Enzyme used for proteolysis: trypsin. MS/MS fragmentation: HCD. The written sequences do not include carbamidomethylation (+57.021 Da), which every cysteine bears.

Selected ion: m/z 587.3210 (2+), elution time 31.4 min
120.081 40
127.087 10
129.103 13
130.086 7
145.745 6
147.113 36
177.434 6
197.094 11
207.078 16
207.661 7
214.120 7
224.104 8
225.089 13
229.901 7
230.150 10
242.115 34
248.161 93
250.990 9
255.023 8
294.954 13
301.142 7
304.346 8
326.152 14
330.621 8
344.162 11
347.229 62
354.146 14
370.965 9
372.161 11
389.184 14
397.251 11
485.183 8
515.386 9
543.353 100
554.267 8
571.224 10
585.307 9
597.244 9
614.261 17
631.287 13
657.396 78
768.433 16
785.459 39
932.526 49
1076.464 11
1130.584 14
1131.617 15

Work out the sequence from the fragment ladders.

For the precursor at m/z 587.3210 in charge state 2+, the neutral mass is 1172.627 Da.

y series, C-terminal end first, starting from the mass of water plus a proton (19.018):
y1 147.113: +128.095 = K
y2 248.161: +101.048 = T
y3 347.229: +99.068 = V
y5 543.353: +196.124 = a gap (could be P + V, in either order)
y6 657.396: +114.043 = N
y7 785.459: +128.063 = Q
y8 932.526: +147.067 = F
Intact peptide (MH+) less the final y ion: 241.11 = a gap of unknown composition

Starting from a proton (1.007), the b series reads from the N-terminus:
b? 242.115: +241.108 = a gap of unknown composition
b? 389.184: +147.069 = F
b? 631.287: +242.103 = a gap (could be N + Q, in either order)

Putting the steps together: [241.108]FQN[196.124]VTK. This is not a full sequence.

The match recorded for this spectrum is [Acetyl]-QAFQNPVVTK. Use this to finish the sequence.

[Acetyl]-QA weighs 241.106, for the gap of 241.108.
PV weighs 196.121, for the gap of 196.124.
Calculated mass 1172.619 Da; observed 1172.627 Da.

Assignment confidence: secure, 99%
Ions assigned:
immonium F	120.081
y1-H2O	129.103
y1-NH3	130.086
y1	147.113
a2	214.120
b2-H2O	224.104
b2-NH3	225.089
y2-H2O	230.150
b2	242.115
y2	248.161
y3	347.229
b3-NH3	372.161
b3	389.184
y5	543.353
b5-NH3	614.261
b5	631.287
y6	657.396
y7-NH3	768.433
y7	785.459
y8	932.526